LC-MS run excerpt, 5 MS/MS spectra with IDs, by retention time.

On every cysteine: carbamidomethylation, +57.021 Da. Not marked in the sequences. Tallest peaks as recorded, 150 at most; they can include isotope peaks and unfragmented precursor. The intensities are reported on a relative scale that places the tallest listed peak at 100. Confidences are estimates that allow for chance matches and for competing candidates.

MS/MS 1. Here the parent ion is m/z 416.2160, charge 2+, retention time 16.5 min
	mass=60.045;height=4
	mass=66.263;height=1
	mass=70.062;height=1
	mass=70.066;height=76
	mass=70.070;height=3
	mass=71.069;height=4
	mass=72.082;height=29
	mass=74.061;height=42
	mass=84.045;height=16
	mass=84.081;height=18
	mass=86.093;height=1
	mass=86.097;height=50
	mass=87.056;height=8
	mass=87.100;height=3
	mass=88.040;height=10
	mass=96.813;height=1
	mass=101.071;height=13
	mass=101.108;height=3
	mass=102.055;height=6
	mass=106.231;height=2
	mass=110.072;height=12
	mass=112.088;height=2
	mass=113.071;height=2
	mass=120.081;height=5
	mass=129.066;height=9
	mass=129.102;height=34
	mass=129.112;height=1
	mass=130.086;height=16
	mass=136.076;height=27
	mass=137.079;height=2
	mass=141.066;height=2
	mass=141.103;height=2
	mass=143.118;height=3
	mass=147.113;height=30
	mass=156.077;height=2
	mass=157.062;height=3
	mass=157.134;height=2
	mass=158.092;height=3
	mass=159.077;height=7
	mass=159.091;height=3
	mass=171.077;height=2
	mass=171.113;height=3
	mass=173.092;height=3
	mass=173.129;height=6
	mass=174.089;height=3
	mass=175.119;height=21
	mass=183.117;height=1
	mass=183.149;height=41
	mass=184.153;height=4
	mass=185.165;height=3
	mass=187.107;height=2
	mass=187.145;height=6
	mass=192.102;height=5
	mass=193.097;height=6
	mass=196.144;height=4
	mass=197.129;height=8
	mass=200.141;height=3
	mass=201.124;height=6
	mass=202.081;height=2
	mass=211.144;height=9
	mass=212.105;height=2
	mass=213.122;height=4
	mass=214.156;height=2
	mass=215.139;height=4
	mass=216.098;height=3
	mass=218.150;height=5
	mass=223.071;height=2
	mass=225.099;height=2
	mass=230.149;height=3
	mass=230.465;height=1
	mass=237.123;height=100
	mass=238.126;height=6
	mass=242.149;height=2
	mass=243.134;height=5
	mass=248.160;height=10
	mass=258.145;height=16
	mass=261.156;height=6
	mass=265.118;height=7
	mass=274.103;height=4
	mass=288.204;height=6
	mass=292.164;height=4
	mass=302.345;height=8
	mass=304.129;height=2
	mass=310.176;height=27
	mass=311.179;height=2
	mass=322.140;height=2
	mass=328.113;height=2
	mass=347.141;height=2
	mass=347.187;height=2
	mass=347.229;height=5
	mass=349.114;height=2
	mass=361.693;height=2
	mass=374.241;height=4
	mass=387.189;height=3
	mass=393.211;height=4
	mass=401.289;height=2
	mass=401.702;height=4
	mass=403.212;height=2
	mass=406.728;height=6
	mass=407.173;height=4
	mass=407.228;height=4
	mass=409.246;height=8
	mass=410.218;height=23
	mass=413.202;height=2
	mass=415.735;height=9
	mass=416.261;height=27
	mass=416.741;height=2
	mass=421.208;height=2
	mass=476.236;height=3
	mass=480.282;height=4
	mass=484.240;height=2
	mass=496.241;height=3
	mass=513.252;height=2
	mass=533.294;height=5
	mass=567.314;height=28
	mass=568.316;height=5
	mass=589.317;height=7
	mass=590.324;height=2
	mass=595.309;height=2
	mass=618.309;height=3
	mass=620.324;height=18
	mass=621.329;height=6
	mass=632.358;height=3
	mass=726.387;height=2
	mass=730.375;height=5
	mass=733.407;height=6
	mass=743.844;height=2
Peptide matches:
1. TYSAVYK, confident, 99%
Calculated monoisotopic mass: 830.4174 Da
Precursor mass error: +0.0 ppm
Protein match: 40S ribosomal protein S7 (QR46_3263, A0A132NRT3)
Taxon: Giardia duodenalis
Neutral mass: 830.417 Da
Peak labels: 237.123 (a2); 74.061 (a1); 129.102 (y1-H2O); 147.113 (y1); 72.082 (immonium V); 567.314 (y5); 136.076 (immonium Y); 310.176 (y2); 84.081 (immonium K-NH3); 258.145 (int(SAV)); 130.086 (y1-NH3); 409.246 (y3); 265.118 (b2); 238.126 (a2+i); 568.316 (y5+i); 730.375 (y6); 480.282 (y4); 60.045 (immonium S); 292.164 (y2-H2O); 101.108 (immonium K); 311.179 (y2+i); 304.129 (int(YSA-H2O)); 421.208 (int(YSAV)); 137.079 (immonium Y+i); 322.140 (int(YSA))

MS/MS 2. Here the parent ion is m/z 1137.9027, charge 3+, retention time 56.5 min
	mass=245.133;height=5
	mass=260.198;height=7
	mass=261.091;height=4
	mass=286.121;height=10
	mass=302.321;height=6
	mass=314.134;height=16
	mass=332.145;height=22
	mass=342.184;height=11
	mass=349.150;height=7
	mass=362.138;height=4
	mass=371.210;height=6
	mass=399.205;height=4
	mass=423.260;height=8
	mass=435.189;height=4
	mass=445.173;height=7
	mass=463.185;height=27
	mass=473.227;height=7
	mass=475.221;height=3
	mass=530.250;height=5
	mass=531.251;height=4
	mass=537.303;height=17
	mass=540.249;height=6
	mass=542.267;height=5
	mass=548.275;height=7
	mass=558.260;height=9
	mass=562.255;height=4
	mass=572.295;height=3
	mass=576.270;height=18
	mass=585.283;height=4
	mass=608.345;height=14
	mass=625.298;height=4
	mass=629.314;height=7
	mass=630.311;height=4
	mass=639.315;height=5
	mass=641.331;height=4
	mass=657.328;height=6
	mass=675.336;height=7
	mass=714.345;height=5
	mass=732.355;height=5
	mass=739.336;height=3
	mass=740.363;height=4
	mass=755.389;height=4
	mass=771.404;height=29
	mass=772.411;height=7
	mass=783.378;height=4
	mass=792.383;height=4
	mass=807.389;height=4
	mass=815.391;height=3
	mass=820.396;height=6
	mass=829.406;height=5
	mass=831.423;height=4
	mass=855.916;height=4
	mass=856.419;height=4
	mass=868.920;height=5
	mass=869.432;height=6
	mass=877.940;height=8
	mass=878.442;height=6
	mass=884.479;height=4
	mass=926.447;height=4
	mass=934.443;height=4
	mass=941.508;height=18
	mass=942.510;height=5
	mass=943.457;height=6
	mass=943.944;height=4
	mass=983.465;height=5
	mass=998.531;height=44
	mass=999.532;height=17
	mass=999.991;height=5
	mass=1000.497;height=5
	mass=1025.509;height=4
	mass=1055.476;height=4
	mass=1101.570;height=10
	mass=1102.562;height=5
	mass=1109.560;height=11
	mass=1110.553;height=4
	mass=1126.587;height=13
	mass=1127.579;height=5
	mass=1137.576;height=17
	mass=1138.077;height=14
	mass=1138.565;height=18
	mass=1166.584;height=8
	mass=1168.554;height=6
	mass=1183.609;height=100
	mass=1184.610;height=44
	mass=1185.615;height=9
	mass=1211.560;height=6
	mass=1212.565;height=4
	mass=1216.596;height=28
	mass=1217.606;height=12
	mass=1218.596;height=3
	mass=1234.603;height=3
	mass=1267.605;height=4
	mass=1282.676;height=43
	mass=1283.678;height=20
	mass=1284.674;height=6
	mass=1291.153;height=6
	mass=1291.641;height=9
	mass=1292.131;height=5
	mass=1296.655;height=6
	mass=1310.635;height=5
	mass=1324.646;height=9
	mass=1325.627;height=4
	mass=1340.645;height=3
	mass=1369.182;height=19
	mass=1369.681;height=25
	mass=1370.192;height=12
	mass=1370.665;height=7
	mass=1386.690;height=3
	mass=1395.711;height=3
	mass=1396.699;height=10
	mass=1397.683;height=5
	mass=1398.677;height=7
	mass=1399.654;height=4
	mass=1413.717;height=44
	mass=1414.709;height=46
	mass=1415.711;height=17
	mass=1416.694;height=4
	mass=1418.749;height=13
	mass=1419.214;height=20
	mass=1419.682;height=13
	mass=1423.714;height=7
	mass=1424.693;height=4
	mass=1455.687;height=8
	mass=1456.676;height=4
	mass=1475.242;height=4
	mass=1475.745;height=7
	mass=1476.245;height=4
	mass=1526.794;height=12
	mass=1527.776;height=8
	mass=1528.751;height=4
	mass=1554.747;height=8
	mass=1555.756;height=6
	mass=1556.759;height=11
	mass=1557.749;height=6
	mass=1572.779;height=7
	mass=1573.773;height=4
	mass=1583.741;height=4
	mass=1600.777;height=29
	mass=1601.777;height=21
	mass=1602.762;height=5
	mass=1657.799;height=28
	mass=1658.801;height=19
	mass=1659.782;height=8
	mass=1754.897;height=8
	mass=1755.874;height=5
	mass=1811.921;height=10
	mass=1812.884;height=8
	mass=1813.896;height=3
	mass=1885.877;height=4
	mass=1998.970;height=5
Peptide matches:
1. TTEMIVGVNRDPTWGPMIMVGQGGIYANYIK, confident, 99%
Calculated monoisotopic mass: 3410.6825 Da
Precursor mass error: +1.1 ppm
Protein match: Acyl-CoA synthetase (NDP forming) (QR46_0154, A0A132P0I2)
Taxon: Giardia duodenalis
Neutral mass: 3410.686 Da
Peak labels: 1183.609 (y11); 1414.709 (b13); 1413.717 (y13); 998.531 (y9); 1184.610 (y11+i); 1282.676 (y12); 771.404 (y6); 1600.777 (b14); 1216.596 (b11); 1657.799 (b15); 463.185 (b4); 1369.681 (y25^2+i); 332.145 (b3); 1601.777 (b14+i); 1283.678 (y12+i); 1658.801 (b15+i); 1369.182 (y25^2); 941.508 (y8); 576.270 (b5); 999.532 (y9+i); 1415.711 (b13+i); 537.303 (y4); 314.134 (b3-H2O); 608.345 (y5); 1126.587 (y10); 1217.606 (b11+i); 1370.192 (y25^2+2i); 1526.794 (y14); 1109.560 (y10-NH3); 342.184 (int(PMI)); 1101.570 (b10); 1811.921 (y17); 286.121 (int(GPM)); 1396.699 (b13-H2O); 558.260 (b5-H2O); 1185.615 (y11+2i); 423.260 (y3); 1166.584 (y11-NH3); 1754.897 (y16); 772.411 (y6+i); 473.227 (int(PMIM)); 260.198 (y2); 445.173 (b4-H2O); 629.314 (int(PMIMVG)); 548.275 (a5); 675.336 (b6); 1398.677 (b13-NH3+i); 1572.779 (a14); 349.150 (int(YAN)); 1475.745 (y27^2+i); 820.396 (b15-H2O^2); 943.457 (b17^2); 657.328 (b12^2); 1284.674 (y12+2i); 942.510 (y8+i); 829.406 (b15^2); 245.133 (int(MI)); 1998.970 (b18); 999.991 (b18^2); 1000.497 (b18^2+i); 868.920 (b16-H2O^2); 714.345 (b7-H2O); 732.355 (b7); 1397.683 (b13-NH3); 884.479 (y7); 399.205 (int(GPMI)); 1583.741 (b14-NH3); 362.138 (int(TEM)); 261.091 (int(EM)); 1573.773 (a14+i); 831.423 (b8); 934.443 (b17-H2O^2); 755.389 (y14-NH3^2); 435.189 (a4); 1475.242 (y27^2); 1885.877 (b17); 1476.245 (y27^2+2i); 792.383 (b14-NH3^2); 475.221 (int(TEMI)); 572.295 (int(PMIMV))

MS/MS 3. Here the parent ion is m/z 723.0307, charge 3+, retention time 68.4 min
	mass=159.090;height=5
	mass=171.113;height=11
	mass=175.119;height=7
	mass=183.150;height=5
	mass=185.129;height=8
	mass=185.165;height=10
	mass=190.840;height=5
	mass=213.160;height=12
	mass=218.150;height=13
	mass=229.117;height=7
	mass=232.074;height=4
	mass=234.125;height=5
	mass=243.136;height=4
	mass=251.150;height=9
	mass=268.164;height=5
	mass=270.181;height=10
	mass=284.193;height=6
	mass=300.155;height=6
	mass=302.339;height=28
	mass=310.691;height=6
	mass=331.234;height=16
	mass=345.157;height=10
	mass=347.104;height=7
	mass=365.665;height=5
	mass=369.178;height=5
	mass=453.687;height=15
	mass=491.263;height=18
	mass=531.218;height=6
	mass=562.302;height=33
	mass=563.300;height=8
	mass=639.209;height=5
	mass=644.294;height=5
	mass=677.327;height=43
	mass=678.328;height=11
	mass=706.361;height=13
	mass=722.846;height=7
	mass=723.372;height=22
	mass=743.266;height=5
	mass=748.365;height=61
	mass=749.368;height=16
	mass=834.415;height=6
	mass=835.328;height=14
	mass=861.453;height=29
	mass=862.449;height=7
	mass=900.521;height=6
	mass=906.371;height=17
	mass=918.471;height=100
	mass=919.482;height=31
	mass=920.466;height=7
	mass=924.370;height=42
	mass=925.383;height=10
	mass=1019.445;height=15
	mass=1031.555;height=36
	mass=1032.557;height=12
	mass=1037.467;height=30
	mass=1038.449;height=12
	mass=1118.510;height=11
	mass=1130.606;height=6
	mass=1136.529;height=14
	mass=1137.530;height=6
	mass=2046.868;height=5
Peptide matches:
1. MGYGDDLTALVLGIADACLAK, confident, 99%
Calculated monoisotopic mass: 2166.0701 Da
Precursor mass error: +0.1 ppm
Neutral mass: 2166.070 Da
Peak labels: 918.471 (y9); 748.365 (y7); 677.327 (y6); 924.370 (b9); 1031.555 (y10); 562.302 (y5); 919.482 (y9+i); 1037.467 (b10); 861.453 (y8); 491.263 (y4); 906.371 (b9-H2O); 749.368 (y7+i); 331.234 (y3); 1019.445 (b10-H2O); 1136.529 (b11); 835.328 (b8-H2O); 218.150 (y2); 1032.557 (y10+i); 213.160 (int(LV)); 1118.510 (b11-H2O); 678.328 (y6+i); 171.113 (int(LG)); 185.165 (int(LV-CO)); 270.181 (int(VLG)); 345.157 (int(ACL)); 185.129 (int(AL)); 347.104 (int(DAC)); 229.117 (int(DL)); 862.449 (y8+i); 1137.530 (b11+i); 300.155 (int(IAD)); 639.209 (b6); 232.074 (int(AC))

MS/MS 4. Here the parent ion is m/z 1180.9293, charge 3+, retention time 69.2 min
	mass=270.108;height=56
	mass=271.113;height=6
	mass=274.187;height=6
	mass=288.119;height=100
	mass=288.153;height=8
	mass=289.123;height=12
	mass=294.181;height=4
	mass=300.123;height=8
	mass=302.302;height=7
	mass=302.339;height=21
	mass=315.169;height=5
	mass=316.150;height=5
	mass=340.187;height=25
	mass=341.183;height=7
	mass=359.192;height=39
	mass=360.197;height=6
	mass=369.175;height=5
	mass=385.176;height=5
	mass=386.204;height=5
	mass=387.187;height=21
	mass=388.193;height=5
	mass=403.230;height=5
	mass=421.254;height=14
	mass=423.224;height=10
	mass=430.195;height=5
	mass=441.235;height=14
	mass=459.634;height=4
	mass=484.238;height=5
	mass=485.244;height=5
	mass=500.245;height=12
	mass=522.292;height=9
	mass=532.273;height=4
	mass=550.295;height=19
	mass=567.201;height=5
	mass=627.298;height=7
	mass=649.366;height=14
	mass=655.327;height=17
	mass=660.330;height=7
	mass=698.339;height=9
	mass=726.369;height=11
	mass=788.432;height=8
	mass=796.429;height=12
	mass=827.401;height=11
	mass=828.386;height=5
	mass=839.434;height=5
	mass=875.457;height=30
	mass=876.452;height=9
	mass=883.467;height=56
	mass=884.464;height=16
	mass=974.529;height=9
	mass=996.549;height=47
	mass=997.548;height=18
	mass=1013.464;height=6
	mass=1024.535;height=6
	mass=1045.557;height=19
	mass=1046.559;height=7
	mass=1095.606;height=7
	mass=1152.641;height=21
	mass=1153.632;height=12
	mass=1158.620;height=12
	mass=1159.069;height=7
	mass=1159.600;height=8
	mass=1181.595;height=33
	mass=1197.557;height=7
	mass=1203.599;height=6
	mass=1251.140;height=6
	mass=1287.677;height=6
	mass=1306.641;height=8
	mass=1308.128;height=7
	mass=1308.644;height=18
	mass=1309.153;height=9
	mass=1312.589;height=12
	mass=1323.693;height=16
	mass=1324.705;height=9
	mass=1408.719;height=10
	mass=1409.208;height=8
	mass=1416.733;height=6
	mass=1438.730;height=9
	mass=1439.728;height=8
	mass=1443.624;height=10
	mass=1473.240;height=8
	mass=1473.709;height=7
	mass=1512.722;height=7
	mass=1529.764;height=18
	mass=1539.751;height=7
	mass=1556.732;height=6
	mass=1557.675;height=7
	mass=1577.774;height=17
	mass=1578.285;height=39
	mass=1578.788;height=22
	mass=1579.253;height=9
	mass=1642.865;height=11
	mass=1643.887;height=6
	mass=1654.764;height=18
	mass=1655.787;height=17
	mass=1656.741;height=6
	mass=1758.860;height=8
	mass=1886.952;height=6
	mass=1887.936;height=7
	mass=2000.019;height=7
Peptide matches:
1. ATDVPIETVDALNAMLEDINQELAVSKQEVER, confident, 99%
Calculated monoisotopic mass: 3539.7665 Da
Precursor mass error: -0.1 ppm
Protein match: Axoneme-associated protein GASP-180 (QR46_2107, A0A132NUY5)
Taxon: Giardia duodenalis
Neutral mass: 3539.766 Da
Peak labels: 288.119 (b3); 270.108 (b3-H2O); 359.192 (a4); 1578.285 (y28^2+i); 875.457 (y7); 340.187 (int(PIE)); 1578.788 (y28^2+2i); 387.187 (b4); 1045.557 (y9); 1529.764 (y13); 1577.774 (y28^2); 655.327 (int(PIETVD)); 441.235 (int(PIET)); 289.123 (b3+i); 726.369 (b7); 827.401 (b8); 1642.865 (y14); 876.452 (y7+i); 974.529 (y8); 788.432 (y6); 1308.128 (y23^2); 660.330 (y5); 2000.019 (y17); 1046.559 (y9+i); 1886.952 (y16); 1287.677 (y11); 360.197 (a4+i); 271.113 (b3-H2O+i); 403.230 (y3); 484.238 (b5); 316.150 (int(TDV)); 388.193 (b4+i); 369.175 (b4-H2O); 386.204 (y3-NH3); 532.273 (y4)

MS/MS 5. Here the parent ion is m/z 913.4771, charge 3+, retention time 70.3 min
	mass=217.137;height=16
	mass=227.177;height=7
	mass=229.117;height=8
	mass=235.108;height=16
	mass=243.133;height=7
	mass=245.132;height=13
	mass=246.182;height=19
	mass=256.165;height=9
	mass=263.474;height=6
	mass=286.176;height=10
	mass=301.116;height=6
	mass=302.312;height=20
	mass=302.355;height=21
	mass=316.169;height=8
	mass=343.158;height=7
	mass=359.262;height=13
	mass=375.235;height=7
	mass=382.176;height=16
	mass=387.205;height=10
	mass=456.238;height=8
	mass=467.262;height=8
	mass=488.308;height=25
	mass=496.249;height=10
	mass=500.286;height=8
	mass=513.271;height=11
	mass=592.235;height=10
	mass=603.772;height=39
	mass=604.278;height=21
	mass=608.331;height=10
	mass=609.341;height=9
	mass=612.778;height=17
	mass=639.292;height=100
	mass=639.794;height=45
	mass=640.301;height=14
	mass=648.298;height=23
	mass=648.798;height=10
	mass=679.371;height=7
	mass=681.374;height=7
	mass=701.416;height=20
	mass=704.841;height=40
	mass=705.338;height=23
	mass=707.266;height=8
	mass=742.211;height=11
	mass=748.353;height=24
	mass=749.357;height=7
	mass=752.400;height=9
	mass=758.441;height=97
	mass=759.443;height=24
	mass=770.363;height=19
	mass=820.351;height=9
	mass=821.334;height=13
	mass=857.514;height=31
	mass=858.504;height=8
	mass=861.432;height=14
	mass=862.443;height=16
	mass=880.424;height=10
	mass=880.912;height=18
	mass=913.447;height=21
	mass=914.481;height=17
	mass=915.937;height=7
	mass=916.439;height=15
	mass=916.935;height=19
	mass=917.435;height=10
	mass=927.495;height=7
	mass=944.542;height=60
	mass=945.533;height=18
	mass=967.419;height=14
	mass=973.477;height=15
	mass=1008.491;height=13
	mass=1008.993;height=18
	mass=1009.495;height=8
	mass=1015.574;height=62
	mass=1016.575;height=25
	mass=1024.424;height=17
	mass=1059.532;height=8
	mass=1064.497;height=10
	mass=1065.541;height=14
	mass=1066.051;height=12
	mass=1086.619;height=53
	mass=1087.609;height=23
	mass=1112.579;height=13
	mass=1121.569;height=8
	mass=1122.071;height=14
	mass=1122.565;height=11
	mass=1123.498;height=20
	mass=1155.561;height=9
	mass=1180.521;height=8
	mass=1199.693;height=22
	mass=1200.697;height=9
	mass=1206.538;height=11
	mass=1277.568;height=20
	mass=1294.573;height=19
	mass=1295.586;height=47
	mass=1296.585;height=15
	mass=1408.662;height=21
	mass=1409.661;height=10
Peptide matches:
1. YDGGAQDIFGVTALMIAASVGNVEIVK, confident, 99%
Calculated monoisotopic mass: 2737.3997 Da
Precursor mass error: +3.6 ppm
Neutral mass: 2737.409 Da
Peak labels: 758.441 (y7); 1015.574 (y10); 944.542 (y9); 1086.619 (y11); 1295.586 (b13); 857.514 (y8); 488.308 (y4); 1016.575 (y10+i); 759.443 (y7+i); 1199.693 (y12); 1408.662 (b14); 701.416 (y6); 1123.498 (b11); 1277.568 (b13-H2O); 246.182 (y2); 1024.424 (b10); 217.137 (int(LM-CO)); 1296.585 (b13+i); 967.419 (b9); 359.262 (y3); 245.132 (int(LM)); 1206.538 (b12-H2O); 1409.661 (b14+i); 286.176 (int(TAL)); 592.235 (b6); 387.205 (int(MIAA)); 1200.697 (y12+i); 256.165 (int(IAA)); 820.351 (b8); 229.117 (int(DI)); 316.169 (int(ALM)); 707.266 (b7); 343.158 (int(NVE)); 243.133 (int(EI)); 301.116 (int(DGGA))

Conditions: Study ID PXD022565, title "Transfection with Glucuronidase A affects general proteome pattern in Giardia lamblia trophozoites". The sample was taken from Giardia duodenalis assemblage B. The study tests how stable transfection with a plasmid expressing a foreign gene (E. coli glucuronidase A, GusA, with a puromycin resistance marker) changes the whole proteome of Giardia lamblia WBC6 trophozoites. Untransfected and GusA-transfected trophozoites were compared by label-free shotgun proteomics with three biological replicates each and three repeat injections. Sample details: strain: WBC6; material: trophozoites; genotype: wild type (untransfected); medium: modified TYI-S-33. Proteins were proteolysed with trypsin. Setup: Q Exactive HF, HCD.